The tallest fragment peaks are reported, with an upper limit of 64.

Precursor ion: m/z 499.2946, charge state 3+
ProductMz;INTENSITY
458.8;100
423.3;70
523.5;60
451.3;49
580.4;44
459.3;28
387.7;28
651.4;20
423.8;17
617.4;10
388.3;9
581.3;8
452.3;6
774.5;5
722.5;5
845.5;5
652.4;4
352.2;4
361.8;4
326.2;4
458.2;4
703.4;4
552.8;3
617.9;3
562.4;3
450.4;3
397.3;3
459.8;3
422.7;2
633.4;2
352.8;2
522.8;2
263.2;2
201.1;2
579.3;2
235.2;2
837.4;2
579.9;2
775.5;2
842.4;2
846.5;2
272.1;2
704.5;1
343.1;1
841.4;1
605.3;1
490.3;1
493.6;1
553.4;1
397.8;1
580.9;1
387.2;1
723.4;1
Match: [+304.2071]-AQAQAAAEK[+304.2071]
Probability correct: 99%
Other possibilities: none close
Elemental formula: C52[13C]14H112N14[15N]4O20
Theoretical neutral mass: 1494.8651 Da
Precursor mass error: -2.1 ppm
Explained intensity: 77%
Cleavages seen: 5 of 8
From protein: Plectin (PLEC, Q15149)
Protein positions: 2266-2274
Species: Homo sapiens
Observed mass: 1494.862 Da
Residues the ladder does not order: A1-Q4
Fragment matches: y3 2+ = 326.2; b4 2+ = 352.2; y4 2+ = 361.8; b5 2+ = 387.7; y5 2+ = 397.3; b6 2+ = 423.3; y1 = 451.3; b7 2+ = 458.8; b8 2+ = 523.5; y2-H2O = 562.4; y2 = 580.4; y3-H2O = 633.4; y3 = 651.4; y3 iso1 = 652.4; b4 = 703.4; b4 iso1 = 704.5; y4 = 722.5; y4 iso1 = 723.4; b5 = 774.5; b5 iso1 = 775.5; b6 = 845.5; b6 iso1 = 846.5

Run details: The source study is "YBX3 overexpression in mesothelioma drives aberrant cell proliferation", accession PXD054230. The material is from Homo sapiens. The study examines changes in RNA-binding proteins in malignant pleural mesothelioma using orthogonal organic phase separation (OOPS). Interfaces (RNA-bound proteins) and inputs (total proteome) of three patient-derived mesothelioma cell lines and healthy primary control cells grown under standard conditions were TMT-multiplexed and analysed, with each deposited result covering all cell lines. Sample details: material: cultured cells; mixed conditions: mesothelioma patient-derived cell lines 7T, 8T, 13T and healthy primary control cells. Protease: trypsin. Fragment spectra were generated by CID and measured on Orbitrap Fusion Lumos. MS2 resolution: low (0.5 m/z tolerance).